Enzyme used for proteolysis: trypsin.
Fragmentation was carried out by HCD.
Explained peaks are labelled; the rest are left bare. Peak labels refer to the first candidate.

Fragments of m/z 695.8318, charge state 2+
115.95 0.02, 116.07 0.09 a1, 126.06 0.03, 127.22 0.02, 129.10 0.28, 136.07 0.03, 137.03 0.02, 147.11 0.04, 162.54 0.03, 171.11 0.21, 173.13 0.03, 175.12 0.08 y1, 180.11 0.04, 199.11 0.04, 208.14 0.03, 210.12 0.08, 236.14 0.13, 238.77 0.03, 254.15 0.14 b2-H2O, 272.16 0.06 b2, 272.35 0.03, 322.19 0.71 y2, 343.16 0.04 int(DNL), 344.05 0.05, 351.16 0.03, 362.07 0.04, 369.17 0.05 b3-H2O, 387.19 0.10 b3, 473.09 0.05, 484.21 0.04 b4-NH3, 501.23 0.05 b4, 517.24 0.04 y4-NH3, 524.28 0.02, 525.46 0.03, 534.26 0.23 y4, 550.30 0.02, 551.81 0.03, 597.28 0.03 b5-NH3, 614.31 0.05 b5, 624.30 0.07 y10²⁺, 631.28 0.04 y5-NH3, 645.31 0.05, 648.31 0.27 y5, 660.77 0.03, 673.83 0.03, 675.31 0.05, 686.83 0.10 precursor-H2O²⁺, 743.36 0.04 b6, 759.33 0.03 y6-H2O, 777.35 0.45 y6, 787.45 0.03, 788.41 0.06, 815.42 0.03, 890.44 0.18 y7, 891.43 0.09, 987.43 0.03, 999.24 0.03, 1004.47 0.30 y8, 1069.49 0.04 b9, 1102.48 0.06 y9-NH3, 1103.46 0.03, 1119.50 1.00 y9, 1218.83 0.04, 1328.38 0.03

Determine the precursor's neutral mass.
1389.649 Da; that is (m/z − 1.00728) times 2.

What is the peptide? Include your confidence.
- (ac)-TKDNLENPDFR | 0.99

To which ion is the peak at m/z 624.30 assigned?
Assignment for m/z 624.30: y10²⁺, i.e. the last 10 residues (KDNLENPDFR), charge 2+.

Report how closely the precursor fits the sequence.
Using the theoretical m/z of 695.8335, one obtains an error of -2.5 ppm.

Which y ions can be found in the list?
y1, y2, y4, y5, y6, y7, y8, y9 and y10.

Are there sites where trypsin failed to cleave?
1 left uncut: after K2.